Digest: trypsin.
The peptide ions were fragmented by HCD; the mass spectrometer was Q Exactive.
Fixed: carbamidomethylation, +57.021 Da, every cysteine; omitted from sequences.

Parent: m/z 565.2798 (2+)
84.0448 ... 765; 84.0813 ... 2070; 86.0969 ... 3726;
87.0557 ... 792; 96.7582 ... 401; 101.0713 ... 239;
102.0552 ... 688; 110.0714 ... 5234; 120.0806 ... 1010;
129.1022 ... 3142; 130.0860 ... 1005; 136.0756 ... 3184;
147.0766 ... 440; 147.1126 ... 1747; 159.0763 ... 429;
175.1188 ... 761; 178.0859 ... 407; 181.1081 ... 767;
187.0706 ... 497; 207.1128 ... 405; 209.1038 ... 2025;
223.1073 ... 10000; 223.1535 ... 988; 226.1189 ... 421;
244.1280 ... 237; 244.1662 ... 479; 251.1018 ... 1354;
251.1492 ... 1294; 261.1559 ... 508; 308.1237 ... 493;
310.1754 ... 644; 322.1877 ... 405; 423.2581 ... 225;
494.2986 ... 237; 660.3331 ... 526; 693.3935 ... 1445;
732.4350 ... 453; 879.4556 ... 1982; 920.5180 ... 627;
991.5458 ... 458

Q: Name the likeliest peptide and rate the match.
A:
* SYGEGAAALYK	99%

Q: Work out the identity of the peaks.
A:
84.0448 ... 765 imm E-H2O; 84.0813 ... 2070 imm K-NH3; 86.0969 ... 3726 imm L/I;
87.0557 ... 792 none; 96.7582 ... 401 none; 101.0713 ... 239 none;
102.0552 ... 688 imm E; 110.0714 ... 5234 none; 120.0806 ... 1010 none;
129.1022 ... 3142 y1-H2O; 130.0860 ... 1005 y1-NH3; 136.0756 ... 3184 imm Y;
147.0766 ... 440 none; 147.1126 ... 1747 y1; 159.0763 ... 429 internal-GE-CO;
175.1188 ... 761 none; 178.0859 ... 407 none; 181.1081 ... 767 none;
187.0706 ... 497 internal-GE; 207.1128 ... 405 none; 209.1038 ... 2025 none;
223.1073 ... 10000 a2; 223.1535 ... 988 none; 226.1189 ... 421 none;
244.1280 ... 237 none; 244.1662 ... 479 none; 251.1018 ... 1354 b2;
251.1492 ... 1294 none; 261.1559 ... 508 none; 308.1237 ... 493 b3;
310.1754 ... 644 y2; 322.1877 ... 405 none; 423.2581 ... 225 y3;
494.2986 ... 237 y4; 660.3331 ... 526 none; 693.3935 ... 1445 y7;
732.4350 ... 453 none; 879.4556 ... 1982 y9; 920.5180 ... 627 none;
991.5458 ... 458 none

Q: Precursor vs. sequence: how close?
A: Expected m/z 565.2798; deviation -0.1 ppm.

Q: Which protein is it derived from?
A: ATP synthase subunit gamma (TRIADDRAFT_63188, B3RI33, Trichoplax adhaerens), residues 44 to 54.